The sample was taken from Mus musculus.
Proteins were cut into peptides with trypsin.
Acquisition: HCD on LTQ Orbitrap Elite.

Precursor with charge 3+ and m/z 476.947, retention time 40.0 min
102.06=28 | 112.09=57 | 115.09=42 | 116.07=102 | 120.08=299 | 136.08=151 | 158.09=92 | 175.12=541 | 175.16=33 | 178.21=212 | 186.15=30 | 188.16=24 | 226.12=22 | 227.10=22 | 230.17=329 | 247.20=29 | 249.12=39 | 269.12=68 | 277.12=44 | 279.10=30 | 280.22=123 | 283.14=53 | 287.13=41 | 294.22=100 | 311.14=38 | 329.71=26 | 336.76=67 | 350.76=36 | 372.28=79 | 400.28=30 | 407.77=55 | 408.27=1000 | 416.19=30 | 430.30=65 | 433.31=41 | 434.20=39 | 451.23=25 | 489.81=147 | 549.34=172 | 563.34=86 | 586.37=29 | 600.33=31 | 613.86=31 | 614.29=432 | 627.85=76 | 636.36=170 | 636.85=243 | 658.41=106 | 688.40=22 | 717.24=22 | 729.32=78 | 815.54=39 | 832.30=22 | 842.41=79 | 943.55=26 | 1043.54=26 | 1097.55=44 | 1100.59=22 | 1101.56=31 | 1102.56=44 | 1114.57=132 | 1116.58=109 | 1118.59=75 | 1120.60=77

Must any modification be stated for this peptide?
Reportable modification: yes; a TMT 6/10/11-plex tag on the N-terminus and a TMT 6/10/11-plex tag on K1.

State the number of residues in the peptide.
7 amino acid residues.

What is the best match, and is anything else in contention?
* (+229.16)-K(+229.16)IDYFER, 0.99

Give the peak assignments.
408.27: b3 2+ | 175.12: y1 | 614.29: y4 | 230.17: tag ion | 120.08: imm. F | 136.08: imm. Y | 489.81: b4 2+ | 294.22: b1 2+ | 158.09: y1-NH3 | 563.34: b5 2+ | 842.41: y6 | 729.32: y5 | 112.09: imm. R-NH3 | 283.14: int. YF-CO | 277.12: int. FE | 287.13: y2-NH3 | 434.20: y3-NH3 | 815.54: b3 | 249.12: int. FE-CO | 311.14: int. YF | 350.76: b2 2+ | 279.10: int. DY | 102.06: imm. E | 451.23: y3 | 226.12: y3 2+